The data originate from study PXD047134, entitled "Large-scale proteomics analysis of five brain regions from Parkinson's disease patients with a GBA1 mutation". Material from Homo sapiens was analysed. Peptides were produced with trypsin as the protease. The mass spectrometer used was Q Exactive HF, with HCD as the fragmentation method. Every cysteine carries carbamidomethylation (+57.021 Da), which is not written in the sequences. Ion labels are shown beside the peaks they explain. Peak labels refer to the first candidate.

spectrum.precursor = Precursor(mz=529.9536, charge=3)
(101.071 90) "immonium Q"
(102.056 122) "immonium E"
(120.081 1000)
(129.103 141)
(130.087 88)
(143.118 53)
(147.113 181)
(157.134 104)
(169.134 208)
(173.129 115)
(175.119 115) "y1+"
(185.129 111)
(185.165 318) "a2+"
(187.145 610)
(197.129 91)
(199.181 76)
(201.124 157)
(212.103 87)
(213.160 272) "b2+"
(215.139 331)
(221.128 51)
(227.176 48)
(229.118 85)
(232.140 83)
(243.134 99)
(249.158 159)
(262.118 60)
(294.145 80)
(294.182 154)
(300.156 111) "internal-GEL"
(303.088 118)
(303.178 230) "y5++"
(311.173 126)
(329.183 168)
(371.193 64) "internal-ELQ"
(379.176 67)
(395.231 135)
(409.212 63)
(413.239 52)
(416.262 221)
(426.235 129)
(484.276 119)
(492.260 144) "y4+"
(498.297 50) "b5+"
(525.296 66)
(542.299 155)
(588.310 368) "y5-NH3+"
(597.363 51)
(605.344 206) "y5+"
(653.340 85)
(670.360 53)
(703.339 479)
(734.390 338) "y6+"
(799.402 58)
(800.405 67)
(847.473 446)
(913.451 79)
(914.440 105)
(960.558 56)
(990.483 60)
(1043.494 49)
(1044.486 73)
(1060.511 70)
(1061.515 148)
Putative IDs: {"LVVGELQDELMSVR": "90%", "LAVEALSSLDGDLAGR selected as M+1": "5%"}
Another sequence also explains some of the peaks.
PTMs: none | Calculated monoisotopic mass: 1586.8338 Da | Mass error: +3.3 ppm | Backbone bonds with an ion: 6 of 13 | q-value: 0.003 | Protein's organism: Homo sapiens | Residues whose order the peaks leave open: L1-V2, V3-E5, L6-D8, M11-V13
Probably co-isolated: TLNPVFNEQFTFK, charge 3, m/z 528.94; its peaks: 147.113 y1+, 215.139 b2+, 294.182 y2+, 329.183 b3+, 395.231 y3+, 426.235 b4+, 542.299 y4+, 670.360 y5+, 799.402 y6+, 1060.511 y8+